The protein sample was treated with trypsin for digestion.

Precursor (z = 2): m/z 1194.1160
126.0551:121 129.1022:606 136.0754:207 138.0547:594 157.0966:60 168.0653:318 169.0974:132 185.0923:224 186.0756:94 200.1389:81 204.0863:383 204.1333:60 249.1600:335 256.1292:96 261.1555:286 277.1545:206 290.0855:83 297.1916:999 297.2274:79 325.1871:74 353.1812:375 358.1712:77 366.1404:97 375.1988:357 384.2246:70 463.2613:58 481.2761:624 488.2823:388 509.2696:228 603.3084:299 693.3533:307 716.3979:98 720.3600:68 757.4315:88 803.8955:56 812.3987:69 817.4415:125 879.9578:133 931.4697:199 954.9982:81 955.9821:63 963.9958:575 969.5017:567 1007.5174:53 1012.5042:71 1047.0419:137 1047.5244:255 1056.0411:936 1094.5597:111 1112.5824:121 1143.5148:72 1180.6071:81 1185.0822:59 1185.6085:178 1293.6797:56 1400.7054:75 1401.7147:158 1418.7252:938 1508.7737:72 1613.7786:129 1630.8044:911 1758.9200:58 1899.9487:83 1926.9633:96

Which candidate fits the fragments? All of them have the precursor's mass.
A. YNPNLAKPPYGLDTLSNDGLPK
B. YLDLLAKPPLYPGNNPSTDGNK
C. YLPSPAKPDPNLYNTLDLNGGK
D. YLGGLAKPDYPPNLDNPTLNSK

C. Match counts for b and y ions: 1 for A, 4 for B, 22 for C and 5 for D.

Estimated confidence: 99%
Peaks accounted for: internal PAK at 297.1916; y13 at 1418.7252; y20 2+ at 1056.0411; y15 at 1630.8044; internal PSPAK at 481.2761; y1-H2O at 129.1022; y18 2+ at 963.9958; b9 at 969.5017; y5 at 488.2823; internal PSPA at 353.1812; y4 at 375.1988; a2 at 249.1600; y6 at 603.3084; y3 at 261.1555; y20-NH3 2+ at 1047.5244; internal PAKPD at 509.2696; internal PS at 185.0923; Imm-Y at 136.0754; b2 at 277.1545; p-NH3 2+ at 1185.6085; y13-NH3 at 1401.7147; y20-H2O 2+ at 1047.0419; y16 2+ at 879.9578; internal PA at 169.0974; y15-NH3 at 1613.7786; y8 at 817.4415; y21 2+ at 1112.5824; y10 at 1094.5597; y7 at 716.3979; internal SPA at 256.1292; b7 at 757.4315; b17 at 1899.9487; b11 at 1180.6071; y18-H2O 2+ at 954.9982; internal AK at 200.1389; y4-NH3 at 358.1712; y13-H2O at 1400.7054; internal PNL at 325.1871; internal SPAK at 384.2246; b13-NH3 2+ at 720.3600; internal PS-CO at 157.0966; y2 at 204.1333; y16 at 1758.9200; b12 at 1293.6797; y19 2+ at 1007.5174